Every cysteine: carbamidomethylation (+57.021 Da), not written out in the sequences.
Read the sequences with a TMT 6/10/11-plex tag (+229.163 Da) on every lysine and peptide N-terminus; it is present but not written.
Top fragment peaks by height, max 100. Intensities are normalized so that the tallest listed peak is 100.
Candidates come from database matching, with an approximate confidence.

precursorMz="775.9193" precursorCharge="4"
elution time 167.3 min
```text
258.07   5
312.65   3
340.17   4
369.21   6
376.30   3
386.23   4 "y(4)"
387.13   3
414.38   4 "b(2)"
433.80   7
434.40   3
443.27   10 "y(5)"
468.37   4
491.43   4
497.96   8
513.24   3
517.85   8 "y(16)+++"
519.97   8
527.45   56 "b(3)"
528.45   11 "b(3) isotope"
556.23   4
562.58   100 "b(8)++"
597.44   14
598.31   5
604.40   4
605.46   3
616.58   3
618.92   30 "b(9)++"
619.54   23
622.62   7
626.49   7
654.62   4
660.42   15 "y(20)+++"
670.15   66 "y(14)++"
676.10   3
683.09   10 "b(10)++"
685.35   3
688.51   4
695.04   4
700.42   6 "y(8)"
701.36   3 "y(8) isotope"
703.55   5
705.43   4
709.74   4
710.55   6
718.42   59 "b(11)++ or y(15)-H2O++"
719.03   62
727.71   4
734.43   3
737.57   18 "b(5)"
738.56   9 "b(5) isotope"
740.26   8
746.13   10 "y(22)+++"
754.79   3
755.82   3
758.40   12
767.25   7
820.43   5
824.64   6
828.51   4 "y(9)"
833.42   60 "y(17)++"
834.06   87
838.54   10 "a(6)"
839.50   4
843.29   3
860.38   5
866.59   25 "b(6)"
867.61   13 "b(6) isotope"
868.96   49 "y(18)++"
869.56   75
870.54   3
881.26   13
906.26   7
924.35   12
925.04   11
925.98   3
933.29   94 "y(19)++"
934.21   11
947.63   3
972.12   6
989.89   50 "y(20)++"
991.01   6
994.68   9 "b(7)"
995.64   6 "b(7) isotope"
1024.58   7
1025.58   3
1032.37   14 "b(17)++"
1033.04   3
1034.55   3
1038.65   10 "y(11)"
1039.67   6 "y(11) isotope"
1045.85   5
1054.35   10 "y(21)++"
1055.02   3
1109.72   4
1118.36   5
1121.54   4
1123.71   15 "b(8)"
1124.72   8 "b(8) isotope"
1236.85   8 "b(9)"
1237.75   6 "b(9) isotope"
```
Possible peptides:
- ALLPLEQELQADPDSGRPLQGSLGPGGR - 99%
Modifications: only the fixed ones; Chemical formula: C131[13C]4H223N38[15N]O44; Theoretical neutral mass: 3099.6516 Da; Error: -1.1 ppm; Share of listed intensity explained: 59%; Source protein: Peroxisome biogenesis factor 10 (PEX10, O60683); Residues: 109-136

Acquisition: Derived from Homo sapiens. Recorded for this sample: run type: fraction series; strain: Jurkat; material: cells; health: T-cell acute lymphoblastic leukemia cell line; time: 4 hours; tmt channels: vehicle (DMSO) x3, ALV1 1 µM, ALV2 1 µM; fraction: 22. The protease used was trypsin. Fragmentation: CID; instrument: Orbitrap Fusion Lumos. Fragment tolerance: 0.5 m/z.